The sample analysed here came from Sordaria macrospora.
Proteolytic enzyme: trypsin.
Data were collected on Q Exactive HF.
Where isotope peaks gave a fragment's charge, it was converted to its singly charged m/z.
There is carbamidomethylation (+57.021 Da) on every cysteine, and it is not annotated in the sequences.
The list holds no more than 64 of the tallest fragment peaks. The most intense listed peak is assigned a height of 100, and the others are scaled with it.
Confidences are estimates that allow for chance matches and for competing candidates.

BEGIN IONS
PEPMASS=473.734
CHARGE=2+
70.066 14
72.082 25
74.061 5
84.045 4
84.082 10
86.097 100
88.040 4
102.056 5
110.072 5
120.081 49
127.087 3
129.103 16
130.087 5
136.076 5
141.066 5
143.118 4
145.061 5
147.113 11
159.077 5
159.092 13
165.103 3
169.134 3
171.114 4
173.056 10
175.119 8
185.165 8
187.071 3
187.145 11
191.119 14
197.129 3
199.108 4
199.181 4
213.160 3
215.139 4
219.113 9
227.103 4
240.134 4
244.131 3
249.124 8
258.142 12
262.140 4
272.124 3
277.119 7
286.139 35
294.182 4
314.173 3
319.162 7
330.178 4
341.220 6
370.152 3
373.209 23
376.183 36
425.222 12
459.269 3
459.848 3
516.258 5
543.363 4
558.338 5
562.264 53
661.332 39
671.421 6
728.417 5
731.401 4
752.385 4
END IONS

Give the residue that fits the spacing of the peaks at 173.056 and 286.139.
Taking the difference yields 113.083, in agreement with leucine or isoleucine (L/I), residue mass 113.084.

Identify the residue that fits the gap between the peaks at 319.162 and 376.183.
The gap equals 57.021 and corresponds to glycine (G), which has a residue mass of 57.021.

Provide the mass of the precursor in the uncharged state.
Evaluating 2 × (m/z − 1.00728) gives 945.453 Da.

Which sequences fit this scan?
1. DGLVWGGS(fo)K | fairly high

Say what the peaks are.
{"72.082": "imm. V", "84.082": "imm. K-17", "86.097": "imm. L/I", "88.040": "a1", "129.103": "y1-18", "130.087": "y1-17", "143.118": "internal-GL-28", "145.061": "a2", "147.113": "y1", "159.092": "imm. W", "171.114": "internal-GL", "173.056": "b2", "185.165": "internal-LV-28", "213.160": "internal-LV", "244.131": "y2-18", "258.142": "a3", "262.140": "y2", "286.139": "b3", "319.162": "y3", "376.183": "y4", "562.264": "y5", "661.332": "y6"}

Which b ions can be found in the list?
b2 and b3.

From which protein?
Elongation factor 1-beta (SMACR_07431, A0A8S8ZQ80), residues 173 to 181.

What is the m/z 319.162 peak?
Ion: y3. m/z: 319.162. Corresponds to the last 3 residues (GSK), charge 1+.

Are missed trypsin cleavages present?
Count: 0.